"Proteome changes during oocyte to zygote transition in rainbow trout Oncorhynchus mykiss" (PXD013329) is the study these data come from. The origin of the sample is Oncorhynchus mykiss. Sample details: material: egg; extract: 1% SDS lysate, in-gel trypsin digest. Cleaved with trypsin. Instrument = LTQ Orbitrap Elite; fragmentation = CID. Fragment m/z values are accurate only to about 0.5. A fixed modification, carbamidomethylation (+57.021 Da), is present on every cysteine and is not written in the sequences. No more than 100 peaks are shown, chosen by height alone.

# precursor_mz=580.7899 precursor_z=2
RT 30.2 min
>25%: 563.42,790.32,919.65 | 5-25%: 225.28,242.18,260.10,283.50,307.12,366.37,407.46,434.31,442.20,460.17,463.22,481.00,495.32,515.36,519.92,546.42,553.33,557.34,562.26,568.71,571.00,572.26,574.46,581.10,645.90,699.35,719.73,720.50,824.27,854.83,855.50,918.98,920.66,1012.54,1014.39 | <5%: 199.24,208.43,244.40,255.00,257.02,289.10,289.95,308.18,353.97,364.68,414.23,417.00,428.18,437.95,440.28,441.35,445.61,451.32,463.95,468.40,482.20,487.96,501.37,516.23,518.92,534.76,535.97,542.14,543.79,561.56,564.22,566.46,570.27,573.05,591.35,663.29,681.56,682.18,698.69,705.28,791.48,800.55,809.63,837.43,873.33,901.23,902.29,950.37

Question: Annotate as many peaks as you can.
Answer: b(2) (242.18) | y(2) (307.12) | a(4) (414.23) | b(4) (442.20) | y(9) 2+ (460.17) | y(4) (463.22) | b(6)-NH3 (553.33) | b(6) (570.27) | y(5) (591.35) | y(8) (790.32) | y(8) 13C (791.48) | b(9)-NH3 (837.43) | y(9) (919.65) | y(9) 13C (920.66) | b(10) (1014.39)

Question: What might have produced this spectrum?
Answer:
  LQEAGAQGVCK - 99%

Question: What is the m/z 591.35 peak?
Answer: Ion: y(5). m/z: 591.35. Corresponds to the last 5 residues (QGVCK), charge 1+.

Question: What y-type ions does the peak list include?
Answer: y2, y4, y5, y8 and y9.